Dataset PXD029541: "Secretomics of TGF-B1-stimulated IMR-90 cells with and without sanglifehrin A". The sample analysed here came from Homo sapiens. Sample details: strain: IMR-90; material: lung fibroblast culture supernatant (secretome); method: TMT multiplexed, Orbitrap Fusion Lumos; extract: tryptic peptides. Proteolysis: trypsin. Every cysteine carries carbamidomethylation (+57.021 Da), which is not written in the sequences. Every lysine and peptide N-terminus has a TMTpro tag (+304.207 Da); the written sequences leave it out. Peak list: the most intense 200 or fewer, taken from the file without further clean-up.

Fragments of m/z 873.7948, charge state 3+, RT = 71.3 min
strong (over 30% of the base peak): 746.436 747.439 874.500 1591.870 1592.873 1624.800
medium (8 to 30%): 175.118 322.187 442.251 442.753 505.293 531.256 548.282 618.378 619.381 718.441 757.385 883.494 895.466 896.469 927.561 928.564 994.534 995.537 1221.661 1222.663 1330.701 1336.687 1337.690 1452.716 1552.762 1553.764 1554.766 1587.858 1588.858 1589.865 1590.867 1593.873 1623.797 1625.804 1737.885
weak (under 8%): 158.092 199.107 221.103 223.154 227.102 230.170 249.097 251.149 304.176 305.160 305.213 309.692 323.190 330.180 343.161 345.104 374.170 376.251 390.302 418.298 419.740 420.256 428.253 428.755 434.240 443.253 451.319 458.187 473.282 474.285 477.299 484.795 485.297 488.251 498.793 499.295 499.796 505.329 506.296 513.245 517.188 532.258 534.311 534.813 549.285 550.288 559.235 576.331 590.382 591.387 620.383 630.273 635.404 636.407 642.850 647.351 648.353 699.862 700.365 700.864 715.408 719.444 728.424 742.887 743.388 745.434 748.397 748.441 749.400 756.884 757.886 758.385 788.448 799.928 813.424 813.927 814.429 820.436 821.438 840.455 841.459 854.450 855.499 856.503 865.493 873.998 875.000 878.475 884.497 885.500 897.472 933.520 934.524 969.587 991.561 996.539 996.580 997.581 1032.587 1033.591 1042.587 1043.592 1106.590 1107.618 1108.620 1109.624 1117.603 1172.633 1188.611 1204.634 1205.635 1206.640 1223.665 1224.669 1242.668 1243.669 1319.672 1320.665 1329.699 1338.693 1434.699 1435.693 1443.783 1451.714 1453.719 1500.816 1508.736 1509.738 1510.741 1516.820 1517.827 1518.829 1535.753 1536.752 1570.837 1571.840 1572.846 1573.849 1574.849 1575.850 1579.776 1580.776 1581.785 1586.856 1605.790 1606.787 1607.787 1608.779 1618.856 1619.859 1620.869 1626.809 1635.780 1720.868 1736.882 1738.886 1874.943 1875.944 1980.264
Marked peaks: y1 = 175.118, y2 = 322.187, y4 = 548.282, y5 = 647.351, y6 = 748.397, y7 = 895.466, y8 = 994.534, y9 = 1107.618, y10 = 1221.661, y11 = 1336.687, y12 = 1451.714, y13 = 1552.762, y14 = 1623.797, y15 = 1736.882, b1 = 376.251, b2 = 505.293, b3 = 618.378, b4 = 746.436, b5 = 883.494, b5^2 = 442.251, b6 = 996.580, b6^2 = 498.793, b7^2 = 534.311, b10^2 = 699.862, b11^2 = 756.884, b12^2 = 813.424, y1-NH3 = 158.092, y2-H2O = 304.176, y2-NH3 = 305.160, y4-NH3 = 531.256, y10-NH3 = 1204.634, y11-NH3 = 1319.672, y12-NH3 = 1434.699, y14-H2O = 1605.790, b4-H2O = 728.424, b13-NH3^2 = 854.450, a2 = 477.299, a3 = 590.382, a4 = 718.441, a5 = 855.499, int PE-CO = 199.107, int HI-CO = 223.154, int PE = 227.102, int HI = 251.149, int DNL = 343.161, int DDN = 345.104, int PEF = 374.170, int DDNL = 458.187, cleaved tag = 305.213, y2 iso1 = 323.190, b5^2 iso1 = 442.753, b5^2 iso2 = 443.253, b6^2 iso1 = 499.295, b6^2 iso2 = 499.796, b2 iso1 = 506.296, y4-NH3 iso1 = 532.258, b7^2 iso1 = 534.813, y4 iso1 = 549.285, y4 iso2 = 550.288, a3 iso1 = 591.387, b3 iso1 = 619.381, b3 iso2 = 620.383, y5 iso1 = 648.353, a4 iso1 = 719.444, b4 iso1 = 747.439, b4 iso2 = 748.441, y6 iso1 = 749.400, b11^2 iso1 = 757.385, b11^2 iso2 = 757.886, b11^2 iso3 = 758.385, a5 iso1 = 856.503, b5 iso1 = 884.497, b5 iso2 = 885.500, y7 iso1 = 896.469, y7 iso2 = 897.472, y8 iso1 = 995.537, y8 iso2 = 996.539, b6 iso1 = 997.581, y9 iso1 = 1108.620, y9 iso2 = 1109.624, y10-NH3 iso1 = 1205.635, y10-NH3 iso2 = 1206.640, y10 iso1 = 1222.663, y10 iso2 = 1223.665, y10 iso3 = 1224.669, y11-NH3 iso1 = 1320.665, y12-NH3 iso1 = 1435.693
Top candidate: AELQHIATDDNLVFTVPEFR 0.99
Mods: only the fixed ones
Explained intensity: 53%
Backbone bonds with an ion: 18 of 19
From protein: Collagen alpha-3(VI) chain (COL6A3, P12111)
Position in protein: 387-406
Measured neutral mass: 2618.363 Da
Order not shown by the fragments: P17-E18
Looks chimeric with: LSAEDLVLEGAGLR [z=2] - y5 = 473.282, b2 = 505.329, y7 = 715.408, b5 = 820.436, y9 = 927.561, b6 = 933.520, b7 = 1032.587, y10 = 1042.587, y12 = 1242.668, y13 = 1329.699